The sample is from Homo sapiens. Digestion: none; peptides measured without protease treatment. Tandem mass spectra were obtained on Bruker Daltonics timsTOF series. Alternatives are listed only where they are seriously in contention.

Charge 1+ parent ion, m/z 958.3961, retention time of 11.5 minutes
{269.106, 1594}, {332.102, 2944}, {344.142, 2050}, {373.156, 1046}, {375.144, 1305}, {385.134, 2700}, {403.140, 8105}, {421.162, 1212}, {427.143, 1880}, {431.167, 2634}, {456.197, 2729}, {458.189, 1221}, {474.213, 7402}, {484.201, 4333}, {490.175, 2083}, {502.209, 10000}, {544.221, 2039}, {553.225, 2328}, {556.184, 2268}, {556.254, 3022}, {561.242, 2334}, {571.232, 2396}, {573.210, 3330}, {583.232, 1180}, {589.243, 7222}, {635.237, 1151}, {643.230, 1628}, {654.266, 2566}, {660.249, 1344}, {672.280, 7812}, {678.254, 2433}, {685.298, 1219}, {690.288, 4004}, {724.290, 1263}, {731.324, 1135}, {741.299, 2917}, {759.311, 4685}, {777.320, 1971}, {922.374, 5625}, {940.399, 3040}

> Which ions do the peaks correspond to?
502.209: b5
403.140: b4
672.280: b7-H2O
474.213: a5
589.243: b6
759.311: b8-H2O
484.201: b5-H2O
690.288: b7
556.254: y5
332.102: internal SDE
385.134: b4-H2O
431.167: internal SDEV
571.232: b6-H2O
561.242: a6
344.142: internal DEV
777.320: b8
269.106: y2
375.144: a4
685.298: y6

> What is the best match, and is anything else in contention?
ASDEVSTSY (prob. 99%)

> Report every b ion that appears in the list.
b4, b5, b6, b7 and b8.

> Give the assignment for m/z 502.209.
At m/z 502.209: b5, corresponding to the first 5 residues (ASDEV), charge 1+.

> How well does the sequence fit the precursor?
Error -4.1 ppm vs. calculated m/z 958.4000.